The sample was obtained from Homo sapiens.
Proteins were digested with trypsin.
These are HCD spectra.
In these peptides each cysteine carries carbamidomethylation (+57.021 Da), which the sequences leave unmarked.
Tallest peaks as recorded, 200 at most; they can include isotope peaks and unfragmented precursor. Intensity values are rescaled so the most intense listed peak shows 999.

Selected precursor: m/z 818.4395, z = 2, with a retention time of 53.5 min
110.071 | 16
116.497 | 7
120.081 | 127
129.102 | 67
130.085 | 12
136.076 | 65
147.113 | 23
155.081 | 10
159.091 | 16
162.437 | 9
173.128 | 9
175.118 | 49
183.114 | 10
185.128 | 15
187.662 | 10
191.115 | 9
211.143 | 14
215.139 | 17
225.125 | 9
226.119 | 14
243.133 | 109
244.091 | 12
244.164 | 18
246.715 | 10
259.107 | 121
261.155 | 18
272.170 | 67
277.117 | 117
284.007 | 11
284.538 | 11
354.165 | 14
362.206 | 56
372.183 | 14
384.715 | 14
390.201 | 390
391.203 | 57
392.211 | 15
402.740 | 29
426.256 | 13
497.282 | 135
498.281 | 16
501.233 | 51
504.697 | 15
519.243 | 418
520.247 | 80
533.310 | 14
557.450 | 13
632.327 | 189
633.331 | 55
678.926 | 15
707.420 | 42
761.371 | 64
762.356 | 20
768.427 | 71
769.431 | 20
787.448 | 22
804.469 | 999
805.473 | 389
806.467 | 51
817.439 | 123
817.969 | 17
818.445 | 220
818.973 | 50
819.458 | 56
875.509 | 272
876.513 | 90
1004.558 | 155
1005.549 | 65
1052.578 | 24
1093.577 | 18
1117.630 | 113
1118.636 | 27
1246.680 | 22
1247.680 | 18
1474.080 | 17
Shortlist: {"[+42.0106]-SFLELEAPPLPQPR": 0.99}
Modified residues: acetylation on the N-terminus | Molecular formula: C76H118N18O22 | Monoisotopic mass: 1634.8668 Da | Mass error: -1.4 ppm | Organism: Homo sapiens | Order not shown by the fragments: S1-F2, P9-L10, P11-Q12
Ion assignments: 120.081 [imm(F)]; 175.118 [y1+]; 211.143 [int PL]; 215.139 [int LE-CO]; 225.125 [int LE-H2O]; 226.119 [int PQ]; 243.133 [int LE]; 259.107 [b2-H2O+]; 272.170 [y2+]; 277.117 [b2+]; 362.206 [a3+]; 390.201 [b3+]; 391.203 [b3+ 13C]; 402.740 [y7++]; 497.282 [y4+]; 498.281 [y4+ 13C]; 501.233 [b4-H2O+]; 519.243 [b4+]; 520.247 [b4+ 13C]; 533.310 [int PPLPQ]; 632.327 [b5+]; 633.331 [b5+ 13C]; 707.420 [y6+]; 761.371 [b6+]; 787.448 [y7-NH3+]; 804.469 [y7+]; 805.473 [y7+ 13C]; 875.509 [y8+]; 876.513 [y8+ 13C]; 1004.558 [y9+]; 1117.630 [y10+]; 1118.636 [y10+ 13C]; 1246.680 [y11+]; 1247.680 [y11+ 13C]